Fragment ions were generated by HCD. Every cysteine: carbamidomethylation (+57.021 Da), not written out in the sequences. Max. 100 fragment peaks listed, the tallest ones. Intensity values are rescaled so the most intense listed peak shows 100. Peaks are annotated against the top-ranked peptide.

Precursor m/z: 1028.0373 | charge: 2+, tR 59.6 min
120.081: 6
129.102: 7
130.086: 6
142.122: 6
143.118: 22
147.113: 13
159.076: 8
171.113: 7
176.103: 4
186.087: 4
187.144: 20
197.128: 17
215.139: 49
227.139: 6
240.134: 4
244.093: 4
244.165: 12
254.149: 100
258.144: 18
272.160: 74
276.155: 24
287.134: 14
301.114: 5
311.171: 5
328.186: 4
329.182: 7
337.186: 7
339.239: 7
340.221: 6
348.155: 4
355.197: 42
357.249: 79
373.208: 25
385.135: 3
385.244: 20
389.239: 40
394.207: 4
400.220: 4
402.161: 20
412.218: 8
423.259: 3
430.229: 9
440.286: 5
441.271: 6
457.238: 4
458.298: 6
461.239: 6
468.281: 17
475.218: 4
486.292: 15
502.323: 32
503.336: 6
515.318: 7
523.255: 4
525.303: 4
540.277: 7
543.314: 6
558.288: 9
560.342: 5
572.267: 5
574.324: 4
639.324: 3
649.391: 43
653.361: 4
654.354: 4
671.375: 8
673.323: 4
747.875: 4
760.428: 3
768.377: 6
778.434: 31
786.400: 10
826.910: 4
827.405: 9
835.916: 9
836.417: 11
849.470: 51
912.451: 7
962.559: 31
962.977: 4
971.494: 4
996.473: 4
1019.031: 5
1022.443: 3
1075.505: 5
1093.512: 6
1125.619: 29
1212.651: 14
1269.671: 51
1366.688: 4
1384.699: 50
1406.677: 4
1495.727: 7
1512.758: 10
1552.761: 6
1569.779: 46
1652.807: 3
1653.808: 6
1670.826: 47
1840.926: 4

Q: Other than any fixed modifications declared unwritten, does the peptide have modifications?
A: No, none to report.

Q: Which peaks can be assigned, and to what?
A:
* 120.081 = imm(F)
* 129.102 = y1-H2O
* 130.086 = y1-NH3
* 143.118 = GI-CO internal
* 147.113 = y1
* 159.076 = TG internal
* 171.113 = GI internal
* 186.087 = GQ internal
* 187.144 = a2
* 197.128 = b2-H2O
* 215.139 = b2
* 244.093 = QD internal
* 244.165 = a3
* 254.149 = b3-H2O
* 258.144 = y2-H2O
* 272.160 = b3
* 276.155 = y2
* 287.134 = TGQ internal
* 301.114 = GQD internal
* 329.182 = GITG internal
* 348.155 = AEF internal
* 357.249 = a4
* 373.208 = TGIT internal
* 385.244 = b4
* 389.239 = y3
* 400.220 = ITGQ internal
* 402.161 = TGQD internal
* 458.298 = a5
* 461.239 = LAEF internal
* 468.281 = b5-H2O
* 486.292 = b5
* 502.323 = y4
* 515.318 = a6
* 525.303 = b6-H2O
* 543.314 = b6
* 649.391 = y5
* 653.361 = b7-H2O
* 671.375 = b7
* 747.875 = y13-H2O++
* 760.428 = y6-H2O
* 778.434 = y6
* 786.400 = b8
* 826.910 = y15-H2O++
* 827.405 = y15-NH3++
* 835.916 = y15++
* 836.417 = y15++ M+1
* 849.470 = y7
* 962.559 = y8
* 962.977 = y18-NH3++
* 971.494 = y18++
* 1019.031 = parent-H2O++
* 1075.505 = b11-H2O
* 1093.512 = b11
* 1125.619 = y9
* 1212.651 = y10
* 1269.671 = y11
* 1366.688 = y12-H2O
* 1384.699 = y12
* 1406.677 = b14
* 1495.727 = y13-NH3
* 1512.758 = y13
* 1552.761 = y14-NH3
* 1569.779 = y14
* 1652.807 = y15-H2O
* 1653.808 = y15-NH3
* 1670.826 = y15
* 1840.926 = y17

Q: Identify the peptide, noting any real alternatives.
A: ITGITGQDGSYLAEFLLEK
Assignment confidence: almost certain

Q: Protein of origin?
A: GDP-mannose 4,6 dehydratase (GMDS, O60547), residues 28 to 46.

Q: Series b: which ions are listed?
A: b2, b3, b4, b5, b6, b7, b8, b11 and b14.